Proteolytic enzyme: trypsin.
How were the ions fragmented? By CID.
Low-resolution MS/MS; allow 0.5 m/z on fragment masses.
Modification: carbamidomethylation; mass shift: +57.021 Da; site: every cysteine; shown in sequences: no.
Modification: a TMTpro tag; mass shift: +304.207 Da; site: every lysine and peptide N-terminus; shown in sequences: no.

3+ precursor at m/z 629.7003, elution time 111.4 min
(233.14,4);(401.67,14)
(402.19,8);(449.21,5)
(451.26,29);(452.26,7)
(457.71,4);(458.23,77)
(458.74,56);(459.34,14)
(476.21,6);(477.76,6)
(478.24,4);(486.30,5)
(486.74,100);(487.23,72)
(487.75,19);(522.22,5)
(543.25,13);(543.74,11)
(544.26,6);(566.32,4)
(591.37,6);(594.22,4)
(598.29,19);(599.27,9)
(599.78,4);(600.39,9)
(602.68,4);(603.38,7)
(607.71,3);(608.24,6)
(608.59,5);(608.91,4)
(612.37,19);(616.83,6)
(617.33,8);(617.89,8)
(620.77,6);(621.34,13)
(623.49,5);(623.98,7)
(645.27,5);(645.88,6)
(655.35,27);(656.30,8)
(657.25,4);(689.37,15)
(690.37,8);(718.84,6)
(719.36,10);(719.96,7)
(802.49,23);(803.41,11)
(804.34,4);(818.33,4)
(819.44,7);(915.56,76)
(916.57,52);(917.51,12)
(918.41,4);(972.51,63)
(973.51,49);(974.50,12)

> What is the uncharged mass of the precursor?
Taking the proton mass 1.00728 off the m/z and then multiplying by 3 gives 1886.079 Da.

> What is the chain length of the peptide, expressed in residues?
12 amino acid residues.

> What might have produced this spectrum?
1) ALAELLGPYGM[+15.9949]K, probability 0.99

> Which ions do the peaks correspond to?
451.26 is y1; 452.26 is y1 M+1; 458.23 is b6++; 486.74 is y6++ or b7++; 543.25 is y7++; 598.29 is y2; 599.27 is y2 M+1; 599.78 is y8++; 617.33 is b9++; 655.35 is y3; 656.30 is y3 M+1; 689.37 is b4; 690.37 is b4 M+1; 719.36 is b11++; 802.49 is b5; 803.41 is b5 M+1; 818.33 is y4; 915.56 is y5 or b6; 972.51 is y6; 973.51 is y6 M+1